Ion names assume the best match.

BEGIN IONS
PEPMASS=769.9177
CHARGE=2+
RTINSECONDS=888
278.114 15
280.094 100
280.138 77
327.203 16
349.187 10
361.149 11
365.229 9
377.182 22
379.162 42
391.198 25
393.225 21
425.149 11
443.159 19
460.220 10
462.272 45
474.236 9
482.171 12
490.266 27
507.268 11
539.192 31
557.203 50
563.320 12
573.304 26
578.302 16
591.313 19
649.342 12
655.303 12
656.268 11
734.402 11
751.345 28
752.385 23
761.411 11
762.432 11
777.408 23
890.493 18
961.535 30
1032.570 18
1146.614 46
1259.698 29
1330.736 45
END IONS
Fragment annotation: 777.41 (y8), 890.49 (y9), 961.54 (y10), 1032.57 (y11), 1146.61 (y12), 1259.70 (y13), 1330.74 (y14), 734.40 (y15++), 280.14 (b3), 393.23 (b4), 507.27 (b5), 578.30 (b6), 649.34 (b7), 762.43 (b8), 365.23 (a4), 761.41 (precursor-NH3++)
Putative peptide: AHAINAALGNTGTTVK
Chance of being right: 99%
PTMs: none; Molecular formula: C65H111N21O22; Monoisotopic mass: 1537.8213 Da; Precursor error: -0.3 ppm; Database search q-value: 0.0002; Protein match: Molybdopterin oxidoreductase, iron-sulfur binding subunit (MXAN_6079, Q1CZF9); Protein's organism: Myxococcus xanthus; Order not shown by the fragments: G9-K16

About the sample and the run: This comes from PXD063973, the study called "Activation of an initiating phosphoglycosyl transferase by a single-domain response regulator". Species sampled: Myxococcus xanthus DK 1622. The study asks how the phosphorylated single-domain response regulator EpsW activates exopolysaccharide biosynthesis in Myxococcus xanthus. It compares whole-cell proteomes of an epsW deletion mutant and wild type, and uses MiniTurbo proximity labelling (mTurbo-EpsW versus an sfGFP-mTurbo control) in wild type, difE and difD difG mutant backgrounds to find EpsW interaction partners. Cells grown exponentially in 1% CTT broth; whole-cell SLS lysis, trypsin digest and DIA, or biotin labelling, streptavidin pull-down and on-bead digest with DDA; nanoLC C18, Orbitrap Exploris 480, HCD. Experimental condition: strain: DK1622 background; material: cells. The protease here was trypsin. Which instrument and fragmentation? Orbitrap Exploris 480 and HCD.